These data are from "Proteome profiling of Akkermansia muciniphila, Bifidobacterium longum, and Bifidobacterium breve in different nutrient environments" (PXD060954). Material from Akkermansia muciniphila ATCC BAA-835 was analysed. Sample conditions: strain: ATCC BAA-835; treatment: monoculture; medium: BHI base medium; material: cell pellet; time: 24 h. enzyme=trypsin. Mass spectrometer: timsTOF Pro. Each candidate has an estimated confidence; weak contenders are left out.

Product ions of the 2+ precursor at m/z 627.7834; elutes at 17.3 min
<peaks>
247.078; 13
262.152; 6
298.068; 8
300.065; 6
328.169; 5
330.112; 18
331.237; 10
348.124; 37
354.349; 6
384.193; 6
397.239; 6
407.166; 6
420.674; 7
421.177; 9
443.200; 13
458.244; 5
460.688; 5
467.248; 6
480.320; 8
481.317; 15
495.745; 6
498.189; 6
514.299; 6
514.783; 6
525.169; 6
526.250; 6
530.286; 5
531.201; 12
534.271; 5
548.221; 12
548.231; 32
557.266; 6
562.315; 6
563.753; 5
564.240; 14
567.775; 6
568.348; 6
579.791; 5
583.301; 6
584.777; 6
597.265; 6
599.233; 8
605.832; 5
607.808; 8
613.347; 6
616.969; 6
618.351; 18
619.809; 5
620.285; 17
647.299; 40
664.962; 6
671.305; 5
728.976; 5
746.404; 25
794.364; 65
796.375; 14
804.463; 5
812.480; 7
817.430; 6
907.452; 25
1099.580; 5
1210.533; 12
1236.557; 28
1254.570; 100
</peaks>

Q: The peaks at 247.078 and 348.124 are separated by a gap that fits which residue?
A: Gap: 101.046 | Match: threonine (T) | Residue mass: 101.048

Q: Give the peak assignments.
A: y5 at 548.23, y6 at 647.30, y7 at 794.36, y8 at 907.45, b2 at 247.08, b3 at 348.12, y5-NH3 at 531.20, y9-H2O²⁺ at 495.75, b3-H2O at 330.11, b4-H2O at 443.20, precursor at 1254.57

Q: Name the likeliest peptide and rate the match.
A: DMTIFVDDNGK (almost certain, 99%)

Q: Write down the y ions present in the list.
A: y5, y6, y7 and y8.

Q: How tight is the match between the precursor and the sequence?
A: The m/z should be 627.7872 in theory, so the error is -6.0 ppm.